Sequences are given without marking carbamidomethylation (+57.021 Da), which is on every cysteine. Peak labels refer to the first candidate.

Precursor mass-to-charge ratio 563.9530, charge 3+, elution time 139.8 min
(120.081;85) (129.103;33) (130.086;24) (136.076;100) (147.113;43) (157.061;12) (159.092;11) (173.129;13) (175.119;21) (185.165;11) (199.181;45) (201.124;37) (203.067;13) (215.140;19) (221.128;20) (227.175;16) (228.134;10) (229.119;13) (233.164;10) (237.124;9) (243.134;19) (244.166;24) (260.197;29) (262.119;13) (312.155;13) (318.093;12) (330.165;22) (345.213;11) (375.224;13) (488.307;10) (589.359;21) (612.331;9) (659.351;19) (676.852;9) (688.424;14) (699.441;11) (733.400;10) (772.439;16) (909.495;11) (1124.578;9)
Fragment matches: {"147.113": "y1", "260.197": "y2", "375.224": "y3", "488.307": "y4", "589.359": "y5", "688.424": "y6", "228.134": "b3", "129.103": "y1-H2O", "130.086": "y1-NH3", "312.155": "int(TLD-H2O)", "330.165": "int(TLD)", "136.076": "Y immonium"}
Top candidate: IGGTYDMTYVTLDIK (confidence 0.99)
PTMs: none; Mass error: +2.4 ppm; Matched intensity: 40%; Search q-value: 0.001; Organism: Caenorhabditis elegans; Order taken from the database: I1-G3, T4-Y9

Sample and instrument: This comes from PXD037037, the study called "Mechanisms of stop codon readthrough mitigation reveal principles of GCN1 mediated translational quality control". The study covers Caenorhabditis elegans and Homo sapiens. The peptides come from proteins digested with trypsin. Which instrument and fragmentation? Q Exactive HF and HCD.